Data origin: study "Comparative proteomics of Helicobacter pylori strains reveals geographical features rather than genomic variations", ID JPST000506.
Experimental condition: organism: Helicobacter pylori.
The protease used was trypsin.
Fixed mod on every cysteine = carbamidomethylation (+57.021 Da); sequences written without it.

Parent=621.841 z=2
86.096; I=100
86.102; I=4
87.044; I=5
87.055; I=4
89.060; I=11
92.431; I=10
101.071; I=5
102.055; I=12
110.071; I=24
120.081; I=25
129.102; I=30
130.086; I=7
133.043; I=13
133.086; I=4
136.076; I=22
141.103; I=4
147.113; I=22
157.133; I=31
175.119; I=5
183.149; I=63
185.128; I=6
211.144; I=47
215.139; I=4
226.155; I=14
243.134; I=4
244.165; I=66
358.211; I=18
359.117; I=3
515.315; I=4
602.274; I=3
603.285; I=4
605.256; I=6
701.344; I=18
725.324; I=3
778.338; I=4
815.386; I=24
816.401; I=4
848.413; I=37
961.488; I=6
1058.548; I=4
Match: AIPLFVENDPK
Certainty: 99%
Modified residues: none; Formula: C58H91N13O17; Monoisotopic mass: 1241.6656 Da; Bonds covered: 7 of 10; Precursor neutral mass: 1241.667 Da; Stretches of unproven order: A1-I2, E7-D9
Peaks accounted for:
ion	m/z
y1	147.113
y2	244.165
y5	602.274
y6	701.344
y7	848.413
y8	961.488
y9	1058.548
b2	185.128
y1-H2O	129.102
y1-NH3	130.086
y2-H2O	226.155
a2	157.133
int. IP-CO	183.149
int. IP	211.144
int. PLF	358.211
int. END	359.117
imm(L/I)	86.096
imm(N)	87.055
imm(E)	102.055
imm(F)	120.081